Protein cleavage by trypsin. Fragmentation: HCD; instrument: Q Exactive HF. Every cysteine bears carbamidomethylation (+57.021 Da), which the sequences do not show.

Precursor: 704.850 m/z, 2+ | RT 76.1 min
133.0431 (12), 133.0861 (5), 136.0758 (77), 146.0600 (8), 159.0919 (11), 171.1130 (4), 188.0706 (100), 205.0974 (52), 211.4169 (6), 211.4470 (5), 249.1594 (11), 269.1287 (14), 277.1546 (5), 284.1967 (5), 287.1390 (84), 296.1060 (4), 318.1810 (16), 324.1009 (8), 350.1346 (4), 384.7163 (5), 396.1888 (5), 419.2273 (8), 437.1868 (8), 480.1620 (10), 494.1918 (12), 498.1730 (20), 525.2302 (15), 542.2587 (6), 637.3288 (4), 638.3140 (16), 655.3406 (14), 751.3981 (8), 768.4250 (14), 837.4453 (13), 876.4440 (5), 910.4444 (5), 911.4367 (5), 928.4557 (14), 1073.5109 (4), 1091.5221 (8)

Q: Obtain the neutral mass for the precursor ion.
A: The m/z less the proton mass (1.00728), all multiplied by 2, is 1407.685 Da.

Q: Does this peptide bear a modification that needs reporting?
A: None.

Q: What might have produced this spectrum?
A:
1) QGIGGEILCYIW - 99%

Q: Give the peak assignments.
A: 205.0974: y1 | 318.1810: y2 | 542.2587: b6 | 655.3406: b7 | 768.4250: b8 | 928.4557: b9 | 1091.5221: b10 | 396.1888: b5-NH3 | 525.2302: b6-NH3 | 637.3288: b7-H2O | 638.3140: b7-NH3 | 751.3981: b8-NH3 | 910.4444: b9-H2O | 911.4367: b9-NH3 | 1073.5109: b10-H2O | 171.1130: int(GI) | 249.1594: int(YI-CO) | 277.1546: int(YI) | 296.1060: int(CY-CO) | 324.1009: int(CY) | 437.1868: int(LCY) | 133.0431: immonium C(cam) | 136.0758: immonium Y | 159.0919: immonium W

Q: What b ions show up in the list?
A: b6, b7, b8, b9 and b10.